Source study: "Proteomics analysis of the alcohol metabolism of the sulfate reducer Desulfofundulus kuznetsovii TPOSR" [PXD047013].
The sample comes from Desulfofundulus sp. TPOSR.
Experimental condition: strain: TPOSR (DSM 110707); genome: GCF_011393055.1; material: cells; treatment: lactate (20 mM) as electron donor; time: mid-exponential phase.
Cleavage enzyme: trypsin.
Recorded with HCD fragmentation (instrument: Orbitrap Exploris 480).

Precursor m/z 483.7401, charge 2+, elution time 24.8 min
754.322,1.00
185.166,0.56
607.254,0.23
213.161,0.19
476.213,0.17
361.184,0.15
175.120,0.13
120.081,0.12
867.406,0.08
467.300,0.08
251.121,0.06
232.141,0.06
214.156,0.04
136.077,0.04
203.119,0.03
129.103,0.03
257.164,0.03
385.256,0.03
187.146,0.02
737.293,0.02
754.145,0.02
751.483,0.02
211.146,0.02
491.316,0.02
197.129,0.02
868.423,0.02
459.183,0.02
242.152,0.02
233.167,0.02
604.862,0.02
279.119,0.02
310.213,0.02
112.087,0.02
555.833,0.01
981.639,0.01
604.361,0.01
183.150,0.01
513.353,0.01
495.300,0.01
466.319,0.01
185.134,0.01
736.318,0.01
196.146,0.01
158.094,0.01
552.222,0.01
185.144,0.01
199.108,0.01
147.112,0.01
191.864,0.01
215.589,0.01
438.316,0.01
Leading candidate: VIFMDEGR - 95%
Calculated monoisotopic mass: 965.4641 Da
Precursor error: +1.6 ppm
Share of listed intensity explained: 81%
Precursor neutral mass: 965.466 Da
Order not fixed by the main ion series: none
Peaks accounted for:
754.322,1.00 = y6
185.166,0.56 = a2
607.254,0.23 = y5
213.161,0.19 = b2
476.213,0.17 = y4
361.184,0.15 = y3
175.120,0.13 = y1
120.081,0.12 = imm F
867.406,0.08 = y7
467.300,0.08 = ?
251.121,0.06 = internal-FM-CO
232.141,0.06 = y2
214.156,0.04 = ?
136.077,0.04 = ?
203.119,0.03 = ?
129.103,0.03 = ?
257.164,0.03 = ?
385.256,0.03 = ?
187.146,0.02 = ?
737.293,0.02 = y6-NH3
754.145,0.02 = ?
751.483,0.02 = ?
211.146,0.02 = ?
491.316,0.02 = ?
197.129,0.02 = ?
868.423,0.02 = ?
459.183,0.02 = y4-NH3
242.152,0.02 = ?
233.167,0.02 = ?
604.862,0.02 = ?
279.119,0.02 = internal-FM
310.213,0.02 = ?
112.087,0.02 = imm R-NH3
555.833,0.01 = ?
981.639,0.01 = ?
604.361,0.01 = ?
183.150,0.01 = ?
513.353,0.01 = ?
495.300,0.01 = ?
466.319,0.01 = ?
185.134,0.01 = ?
736.318,0.01 = y6-H2O
196.146,0.01 = ?
158.094,0.01 = y1-NH3
552.222,0.01 = ?
185.144,0.01 = ?
199.108,0.01 = ?
147.112,0.01 = ?
191.864,0.01 = ?
215.589,0.01 = ?
438.316,0.01 = ?